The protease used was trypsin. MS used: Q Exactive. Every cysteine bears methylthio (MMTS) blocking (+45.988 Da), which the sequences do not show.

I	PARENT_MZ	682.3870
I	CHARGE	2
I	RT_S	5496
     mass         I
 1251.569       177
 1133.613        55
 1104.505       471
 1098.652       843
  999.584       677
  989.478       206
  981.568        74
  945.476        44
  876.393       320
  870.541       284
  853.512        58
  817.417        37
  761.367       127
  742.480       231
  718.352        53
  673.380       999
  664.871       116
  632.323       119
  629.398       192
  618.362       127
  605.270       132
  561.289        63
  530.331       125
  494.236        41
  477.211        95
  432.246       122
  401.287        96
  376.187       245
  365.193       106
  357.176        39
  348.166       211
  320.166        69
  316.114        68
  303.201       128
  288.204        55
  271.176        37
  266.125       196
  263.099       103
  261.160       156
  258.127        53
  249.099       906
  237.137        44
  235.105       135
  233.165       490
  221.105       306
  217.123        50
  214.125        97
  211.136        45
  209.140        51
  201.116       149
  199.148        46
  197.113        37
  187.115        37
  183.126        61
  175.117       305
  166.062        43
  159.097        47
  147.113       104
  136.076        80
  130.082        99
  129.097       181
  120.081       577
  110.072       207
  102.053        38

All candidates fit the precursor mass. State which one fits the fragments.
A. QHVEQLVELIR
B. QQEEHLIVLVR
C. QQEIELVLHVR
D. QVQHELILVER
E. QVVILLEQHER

A, sequence QHVEQLVELIR.

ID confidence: 99%
Peak identities: 110.072 immonium H; 175.117 y1; 209.140 internal HV-CO; 237.137 internal HV; 249.099 b2-NH3; 266.125 b2; 271.176 y2-NH3; 288.204 y2; 348.166 b3-NH3; 357.176 internal VEQ; 365.193 b3; 401.287 y3; 477.211 b4-NH3; 494.236 b4; 530.331 y4; 605.270 b5-NH3; 618.362 y10 2+; 629.398 y5; 673.380 precursor-H2O 2+; 718.352 b6-NH3; 742.480 y6; 817.417 b7-NH3; 853.512 y7-NH3; 870.541 y7; 945.476 b8-H2O; 981.568 y8-H2O; 999.584 y8; 1098.652 y9
Likely interfering peptide: IFDIDEAEEGVK (2+), giving 147.113 y1; 261.160 b2; 303.201 y3; 376.187 b3; 432.246 y4; 561.289 y5; 632.323 y6; 761.367 y7; 876.393 y8; 989.478 y9; 1104.505 y10; 1251.569 y11